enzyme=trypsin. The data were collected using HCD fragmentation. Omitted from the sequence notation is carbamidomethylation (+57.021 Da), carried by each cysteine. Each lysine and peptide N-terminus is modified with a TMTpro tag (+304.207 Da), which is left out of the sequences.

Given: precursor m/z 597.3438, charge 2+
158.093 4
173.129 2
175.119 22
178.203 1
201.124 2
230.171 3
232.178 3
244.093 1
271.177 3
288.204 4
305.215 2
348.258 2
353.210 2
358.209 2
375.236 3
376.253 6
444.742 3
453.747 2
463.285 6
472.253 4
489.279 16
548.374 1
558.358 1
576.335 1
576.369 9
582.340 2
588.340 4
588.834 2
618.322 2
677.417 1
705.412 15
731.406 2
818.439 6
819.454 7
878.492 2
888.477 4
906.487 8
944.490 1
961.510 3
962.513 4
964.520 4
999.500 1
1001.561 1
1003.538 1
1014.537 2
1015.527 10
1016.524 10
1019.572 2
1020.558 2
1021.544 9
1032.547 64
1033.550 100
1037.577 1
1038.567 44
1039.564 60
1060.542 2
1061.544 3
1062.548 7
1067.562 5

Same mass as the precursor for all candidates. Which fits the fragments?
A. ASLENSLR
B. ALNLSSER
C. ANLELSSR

The peptide is ASLENSLR (A). Matched ions (b and y): 14 for A, 4 for B and 4 for C.

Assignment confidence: 99%
Fragment matches: 158.093 y1-NH3+, 175.119 y1+, 271.177 y2-NH3+, 288.204 y2+, 305.215 tag ion, 348.258 a1+, 358.209 y3-NH3+, 375.236 y3+, 376.253 b1+, 463.285 b2+, 472.253 y4-NH3+, 489.279 y4+, 548.374 a3+, 558.358 b3-H2O+, 576.369 b3+, 588.340 p-H2O++, 588.834 p-NH3++, 618.322 y5+, 677.417 a4+, 705.412 b4+, 731.406 y6+, 818.439 y7+, 819.454 b5+, 878.492 a6+, 888.477 b6-H2O+, 906.487 b6+, 1001.561 b7-H2O+, 1019.572 b7+